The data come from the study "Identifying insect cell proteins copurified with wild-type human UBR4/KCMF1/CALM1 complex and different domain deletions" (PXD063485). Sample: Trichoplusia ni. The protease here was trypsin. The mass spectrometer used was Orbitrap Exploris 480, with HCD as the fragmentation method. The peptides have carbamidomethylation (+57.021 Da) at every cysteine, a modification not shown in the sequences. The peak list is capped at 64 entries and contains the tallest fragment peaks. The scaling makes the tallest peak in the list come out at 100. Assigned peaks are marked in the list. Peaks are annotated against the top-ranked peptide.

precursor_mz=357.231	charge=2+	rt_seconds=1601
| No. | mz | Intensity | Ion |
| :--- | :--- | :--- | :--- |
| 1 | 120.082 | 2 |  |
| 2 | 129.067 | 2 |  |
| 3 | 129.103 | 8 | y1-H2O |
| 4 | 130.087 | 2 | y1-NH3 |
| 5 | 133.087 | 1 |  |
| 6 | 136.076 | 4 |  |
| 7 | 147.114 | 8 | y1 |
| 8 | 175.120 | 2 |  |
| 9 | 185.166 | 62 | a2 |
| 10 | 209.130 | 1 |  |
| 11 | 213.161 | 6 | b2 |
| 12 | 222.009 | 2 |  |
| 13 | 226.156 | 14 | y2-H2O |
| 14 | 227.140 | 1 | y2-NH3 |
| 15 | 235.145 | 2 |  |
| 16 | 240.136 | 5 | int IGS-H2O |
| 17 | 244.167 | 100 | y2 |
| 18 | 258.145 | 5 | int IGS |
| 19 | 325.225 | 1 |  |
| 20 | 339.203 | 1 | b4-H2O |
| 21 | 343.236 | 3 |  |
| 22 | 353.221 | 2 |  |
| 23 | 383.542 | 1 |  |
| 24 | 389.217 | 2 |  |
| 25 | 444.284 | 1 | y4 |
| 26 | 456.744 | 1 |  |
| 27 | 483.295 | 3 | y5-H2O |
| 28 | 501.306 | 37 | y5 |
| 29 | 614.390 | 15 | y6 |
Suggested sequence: VIGSIPK
Assignment confidence: 99%
Other possibilities: -
Share of listed intensity explained: 91%
Cleavages seen: 5 of 6
Order not shown by the fragments: S4-I5